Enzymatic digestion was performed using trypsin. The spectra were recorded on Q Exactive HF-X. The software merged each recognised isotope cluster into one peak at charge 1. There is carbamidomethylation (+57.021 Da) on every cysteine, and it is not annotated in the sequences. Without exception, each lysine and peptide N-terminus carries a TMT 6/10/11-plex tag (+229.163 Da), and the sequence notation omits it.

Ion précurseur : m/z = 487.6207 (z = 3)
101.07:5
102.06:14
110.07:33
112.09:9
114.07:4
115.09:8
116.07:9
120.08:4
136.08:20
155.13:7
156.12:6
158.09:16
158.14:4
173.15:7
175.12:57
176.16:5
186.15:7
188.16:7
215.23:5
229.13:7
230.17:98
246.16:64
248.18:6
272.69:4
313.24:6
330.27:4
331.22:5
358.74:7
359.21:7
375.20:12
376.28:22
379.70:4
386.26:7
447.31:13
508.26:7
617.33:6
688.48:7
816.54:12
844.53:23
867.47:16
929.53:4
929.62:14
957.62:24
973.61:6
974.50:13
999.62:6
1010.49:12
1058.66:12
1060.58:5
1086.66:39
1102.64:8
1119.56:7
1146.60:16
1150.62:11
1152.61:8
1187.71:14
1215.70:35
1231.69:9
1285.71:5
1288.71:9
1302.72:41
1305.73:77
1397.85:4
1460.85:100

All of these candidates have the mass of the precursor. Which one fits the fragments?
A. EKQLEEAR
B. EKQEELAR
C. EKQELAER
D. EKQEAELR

EKQLEEAR (A). b and y ions matched in the spectrum: 11 for A, 8 for B, 8 for C and 6 for D.

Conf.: high
Labelled peaks: 1460.85: prec; 230.17: intact tag; 246.16: y(2); 175.12: y(1); 1086.66: b(5); 1215.70: b(6); 957.62: b(4); 844.53: b(3); 158.09: y(1)-NH3; 1187.71: a(6); 102.06: immonium E; 929.62: a(4); 816.54: a(3); 1058.66: a(5); 375.20: y(3); 112.09: immonium R-NH3; 1102.64: y(7); 359.21: b(1); 688.48: a(2); 358.74: b(2)²⁺; 229.13: y(2)-NH3; 617.33: y(5); 331.22: a(1); 101.07: immonium Q